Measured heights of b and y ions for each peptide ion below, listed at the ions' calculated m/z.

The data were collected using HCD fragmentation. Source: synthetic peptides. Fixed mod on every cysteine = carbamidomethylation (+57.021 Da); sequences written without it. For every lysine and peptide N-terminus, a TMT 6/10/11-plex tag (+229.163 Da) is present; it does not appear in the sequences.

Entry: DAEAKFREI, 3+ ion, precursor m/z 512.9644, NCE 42
132.102[9] <y1+>;
345.197[46] <b1+>;
416.234[26] <b2+>;
417.246[10] <y3+>;
461.290[2] <y5++>;
487.290[100] <b5++>;
496.808[19] <y6++>;
545.277[51] <b3+>;
560.824[35] <b6++>;
561.329[23] <y7++>;
564.314[8] <y4+>;
596.848[48] <y8++>;
616.314[14] <b4+>

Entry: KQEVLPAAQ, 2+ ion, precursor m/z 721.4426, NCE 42
147.076[41] <y1+>;
218.114[39] <y2+>;
289.151[5] <y3+>;
386.203[22] <y4+>;
472.302[100] <b4++>;
528.845[56] <b5++>;
577.371[10] <b6++>;
587.428[17] <b1+>;
612.889[7] <b7++>;
715.487[10] <b2+>;
844.529[44] <b3+>;
943.598[22] <b4+>;
1056.682[10] <b5+>

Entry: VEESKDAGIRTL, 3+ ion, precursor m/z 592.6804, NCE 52
132.102[18] <y1+>;
195.129[4] <y3++>;
233.150[23] <y2+>;
329.239[73] <b1+>;
389.251[18] <y3+>;
458.281[66] <b2+>;
516.310[12] <b5++>;
573.824[83] <b6++>;
587.324[36] <b3+>;
595.359[9] <y9++>;
609.343[15] <b7++>;
630.393[100] <y6+>;
637.853[24] <b8++>;
674.356[17] <b4+>;
745.420[11] <y7+>;
1447.795[3] <y11+>

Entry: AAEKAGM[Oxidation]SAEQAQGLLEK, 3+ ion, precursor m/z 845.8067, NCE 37
301.207[27] <b1+>;
372.244[14] <b2+>;
376.276[100] <y1+>;
429.776[16] <b4++>;
465.295[14] <b5++>;
493.805[20] <b6++>;
494.305[7] <y7++>;
501.287[26] <b3+>;
505.318[78] <y2+>;
558.335[3] <y8++>;
567.323[10] <b7++>;
610.839[13] <b8++>;
618.402[80] <y3+>;
646.358[13] <b9++>;
710.879[29] <b10++>;
731.486[25] <y4+>;
774.908[40] <b11++>;
775.408[21] <y12++>;
788.508[95] <y5+>;
810.427[17] <b12++>;
874.456[10] <b13++>;
902.967[11] <b14++>;
916.567[31] <y6+>;
929.582[8] <b5+>;
959.509[5] <b15++>;
986.604[8] <b6+>;
987.604[33] <y7+>;
1016.051[3] <b16++>;
1115.662[13] <y8+>;
1244.705[6] <y9+>;
1315.742[8] <y10+>;
1402.774[5] <y11+>

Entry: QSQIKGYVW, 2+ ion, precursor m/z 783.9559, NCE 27
205.097[1] <y1+>;
304.166[1] <y2+>;
358.229[11] <b1+>;
445.261[3] <b2+>;
522.334[15] <b5++>;
550.845[8] <b6++>;
573.319[6] <b3+>;
632.377[58] <b7++>;
681.911[100] <b8++>;
686.403[8] <b4+>;
881.508[9] <y5+>;
994.592[5] <y6+>;
1043.661[1] <b5+>;
1122.651[3] <y7+>;
1209.683[13] <y8+>;
1263.746[2] <b7+>

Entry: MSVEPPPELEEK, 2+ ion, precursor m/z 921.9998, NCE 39
361.211[32] <b1+>;
376.276[32] <y1+>;
448.243[70] <b2+>;
487.274[5] <y6++>;
505.318[25] <y2+>;
535.800[23] <y7++>;
547.311[52] <b3+>;
584.327[8] <y8++>;
634.361[17] <y3+>;
676.354[100] <b4+>;
747.445[18] <y4+>;
773.406[17] <b5+>;
876.488[6] <y5+>;
973.540[33] <y6+>;
1070.593[53] <y7+>;
1096.555[3] <b8+>;
1167.646[67] <y8+>;
1296.688[4] <y9+>;
1395.757[3] <y10+>

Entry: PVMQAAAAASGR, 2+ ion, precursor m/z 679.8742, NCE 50
175.119[100] <y1+>;
232.140[20] <y2+>;
319.172[15] <y3+>;
327.223[12] <b1+>;
390.210[12] <y4+>;
426.291[92] <b2+>;
461.247[14] <y5+>;
532.284[9] <y6+>;
557.332[66] <b3+>;
603.321[40] <y7+>;
674.358[10] <y8+>;
685.390[59] <b4+>;
756.428[40] <b5+>;
827.465[20] <b6+>;
898.502[5] <b7+>;
933.457[6] <y10+>